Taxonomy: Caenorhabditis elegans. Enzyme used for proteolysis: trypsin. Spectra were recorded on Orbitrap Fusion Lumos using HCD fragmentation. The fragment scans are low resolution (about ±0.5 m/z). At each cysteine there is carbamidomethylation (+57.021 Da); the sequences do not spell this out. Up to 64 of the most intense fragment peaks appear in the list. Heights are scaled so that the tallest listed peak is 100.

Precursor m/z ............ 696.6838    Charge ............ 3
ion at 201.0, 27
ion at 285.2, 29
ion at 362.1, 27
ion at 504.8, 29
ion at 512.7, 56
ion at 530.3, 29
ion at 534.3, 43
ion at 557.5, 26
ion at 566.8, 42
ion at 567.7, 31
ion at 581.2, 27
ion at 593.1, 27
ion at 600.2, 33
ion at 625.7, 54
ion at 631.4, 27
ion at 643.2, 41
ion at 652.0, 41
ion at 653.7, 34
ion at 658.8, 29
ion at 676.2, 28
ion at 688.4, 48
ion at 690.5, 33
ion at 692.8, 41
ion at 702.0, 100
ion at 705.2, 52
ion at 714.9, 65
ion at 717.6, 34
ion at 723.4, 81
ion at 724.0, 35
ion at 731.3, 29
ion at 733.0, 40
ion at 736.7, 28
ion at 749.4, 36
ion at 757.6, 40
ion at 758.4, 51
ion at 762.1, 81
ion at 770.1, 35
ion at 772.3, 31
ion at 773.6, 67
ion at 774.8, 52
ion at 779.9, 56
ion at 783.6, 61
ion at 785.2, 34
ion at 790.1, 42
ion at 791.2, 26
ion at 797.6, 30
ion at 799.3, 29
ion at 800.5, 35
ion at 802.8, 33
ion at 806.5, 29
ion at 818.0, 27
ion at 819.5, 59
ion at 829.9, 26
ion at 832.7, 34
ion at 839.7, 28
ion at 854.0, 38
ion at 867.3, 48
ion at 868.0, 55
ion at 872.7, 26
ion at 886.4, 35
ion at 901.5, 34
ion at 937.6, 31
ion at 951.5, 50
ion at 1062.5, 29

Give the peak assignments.
362.1 [y3 +SQK] | 534.3 [y5 +GD] | 705.2 [y6 +K[Carbamyl]] | 819.5 [y7 +N] | 1062.5 [y9 +GW] | 631.4 [y11^2 +QA] | 723.4 [y13^2 +PS] | 779.9 [y14^2 +I] | 951.5 [y17^2 +ETI] | 530.3 [b5] | 643.2 [b6 +I] | 692.8 [b13^2] | 806.5 [b15^2 +K[Carbamyl]G] | 504.8 [b10-H2O^2] | 799.3 [a8]

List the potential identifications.
* VSETIIPSQAGWNK[Carbamyl]GDSQK - 0.90

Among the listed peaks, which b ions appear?
b5, b6, b13 and b15.

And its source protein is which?
Protein unc-87 (unc-87, P37806), residues 512 to 530.